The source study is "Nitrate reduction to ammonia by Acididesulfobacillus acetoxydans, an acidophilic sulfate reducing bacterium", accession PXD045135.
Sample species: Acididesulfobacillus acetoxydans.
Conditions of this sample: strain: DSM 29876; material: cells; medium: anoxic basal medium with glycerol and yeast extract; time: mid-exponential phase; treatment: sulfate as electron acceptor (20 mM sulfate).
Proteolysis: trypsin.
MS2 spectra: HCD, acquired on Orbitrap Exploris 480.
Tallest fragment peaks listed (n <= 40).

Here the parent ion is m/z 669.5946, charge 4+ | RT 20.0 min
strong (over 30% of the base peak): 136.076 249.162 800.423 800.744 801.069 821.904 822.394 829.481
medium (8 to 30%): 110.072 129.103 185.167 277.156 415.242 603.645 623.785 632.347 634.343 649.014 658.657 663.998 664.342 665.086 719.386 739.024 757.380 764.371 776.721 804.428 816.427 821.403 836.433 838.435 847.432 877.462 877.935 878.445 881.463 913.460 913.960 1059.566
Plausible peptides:
1. YIAIDDSHSSGPELVNGEKFRAAAK [0.60]
2. other [0.40]
Measured neutral mass: 2674.349 Da
What each peak is:
* 110.07 = imm. H
* 129.10 = y1-H2O
* 136.08 = imm. Y
* 249.16 = a2
* 277.16 = b2
* 665.09 = prec-H2O 4+
* 739.02 = y21 3+
* 776.72 = y22 3+